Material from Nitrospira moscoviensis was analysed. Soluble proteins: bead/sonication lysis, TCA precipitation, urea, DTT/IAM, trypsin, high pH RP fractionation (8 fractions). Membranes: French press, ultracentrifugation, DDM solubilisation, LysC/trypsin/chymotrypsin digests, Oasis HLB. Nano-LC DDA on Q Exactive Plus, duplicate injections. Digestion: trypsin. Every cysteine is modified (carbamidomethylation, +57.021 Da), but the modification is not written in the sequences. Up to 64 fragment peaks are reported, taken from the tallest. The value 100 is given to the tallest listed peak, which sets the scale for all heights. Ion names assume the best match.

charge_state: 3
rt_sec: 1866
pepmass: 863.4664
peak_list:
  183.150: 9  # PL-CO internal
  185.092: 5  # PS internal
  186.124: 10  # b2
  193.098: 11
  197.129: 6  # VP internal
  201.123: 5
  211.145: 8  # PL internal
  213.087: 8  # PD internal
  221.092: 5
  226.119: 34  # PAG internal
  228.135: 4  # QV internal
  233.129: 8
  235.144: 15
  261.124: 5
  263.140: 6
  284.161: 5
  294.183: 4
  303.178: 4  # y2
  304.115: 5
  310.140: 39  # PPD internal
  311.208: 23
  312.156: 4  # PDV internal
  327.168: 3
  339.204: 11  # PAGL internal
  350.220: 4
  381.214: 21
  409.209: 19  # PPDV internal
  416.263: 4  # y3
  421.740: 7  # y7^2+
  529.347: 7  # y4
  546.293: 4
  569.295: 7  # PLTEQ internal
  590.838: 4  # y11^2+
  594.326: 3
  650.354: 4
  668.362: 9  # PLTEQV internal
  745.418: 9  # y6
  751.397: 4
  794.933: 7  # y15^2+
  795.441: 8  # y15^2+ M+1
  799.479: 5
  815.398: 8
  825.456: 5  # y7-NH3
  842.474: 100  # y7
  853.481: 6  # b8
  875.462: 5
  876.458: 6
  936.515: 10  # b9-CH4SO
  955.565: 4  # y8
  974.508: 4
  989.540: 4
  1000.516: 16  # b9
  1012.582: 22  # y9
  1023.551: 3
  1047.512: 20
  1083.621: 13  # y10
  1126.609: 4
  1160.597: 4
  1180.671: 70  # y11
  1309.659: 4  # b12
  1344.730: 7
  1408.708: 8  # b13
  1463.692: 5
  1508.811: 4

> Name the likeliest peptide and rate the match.
1) GKPLTEQVM[Oxidation]PPDVPAGLPSELLQR [99%]

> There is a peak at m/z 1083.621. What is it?
m/z: 1083.621 | Ion: y10 | Description: the last 10 residues (AGLPSELLQR), charge 1+